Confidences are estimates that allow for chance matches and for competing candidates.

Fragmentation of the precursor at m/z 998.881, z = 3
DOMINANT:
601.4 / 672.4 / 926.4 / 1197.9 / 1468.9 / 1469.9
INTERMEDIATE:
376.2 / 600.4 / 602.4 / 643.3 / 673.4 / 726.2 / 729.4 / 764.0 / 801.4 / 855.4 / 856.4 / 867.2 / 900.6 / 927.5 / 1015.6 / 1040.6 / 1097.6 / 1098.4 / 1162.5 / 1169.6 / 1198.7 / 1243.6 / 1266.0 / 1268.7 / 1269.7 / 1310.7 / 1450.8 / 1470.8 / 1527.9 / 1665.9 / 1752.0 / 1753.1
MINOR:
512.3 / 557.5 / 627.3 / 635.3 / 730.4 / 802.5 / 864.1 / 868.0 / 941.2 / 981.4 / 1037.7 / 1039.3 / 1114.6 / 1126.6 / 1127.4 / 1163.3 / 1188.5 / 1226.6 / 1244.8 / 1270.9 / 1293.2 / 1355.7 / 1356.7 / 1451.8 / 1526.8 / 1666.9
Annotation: y1 at 376.2 | b3 at 557.5 | y4 at 601.4 | y4 isotope at 602.4 | y5 at 672.4 | y5 isotope at 673.4 | b5 at 729.4 | b5 isotope at 730.4 | y13²⁺ at 764.0 | y6 at 801.4 | y6 isotope at 802.5 | y15-NH3²⁺ or y15-H2O²⁺ at 855.4 | y15²⁺ at 864.1 | y7 at 900.6 | b16²⁺ at 941.2 | y8 at 1015.6 | b8 at 1040.6 | b19²⁺ or y9-NH3 at 1097.6 | y9 at 1114.6 | b20²⁺ at 1162.5 | b9 at 1169.6 | b21²⁺ at 1197.9 | y10-NH3 at 1226.6 | y10 at 1243.6 | y10 isotope at 1244.8 | b10 at 1268.7 | b10 isotope at 1269.7 | b11 at 1355.7 | b12-H2O at 1450.8 | b12-H2O isotope at 1451.8 | b12 at 1468.9 | b12 isotope at 1469.9 | y13 at 1526.8 | b15 at 1752.0 | b15 isotope at 1753.1
Plausible peptides:
1. (tmt)-VEVTAPDVEVSLPSVEVDVEAPGAK(tmt) (very strong)
Mods: a TMT 6/10/11-plex tag on the N-terminus and a TMT 6/10/11-plex tag on K25
Chemical formula: C127[13C]8H222N28[15N]2O45
Species: Homo sapiens
Residues the ladder does not order: V1-V3, T4-A5, P6-V8, P13-V15, P22-A24

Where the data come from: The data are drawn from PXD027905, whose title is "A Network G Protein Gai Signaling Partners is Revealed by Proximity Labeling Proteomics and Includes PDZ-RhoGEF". Taxon: Homo sapiens. Proteins were subjected to digestion with trypsin. Which instrument and fragmentation? Orbitrap Fusion and CID. Fragment masses are of low resolution, good to about 0.5 m/z.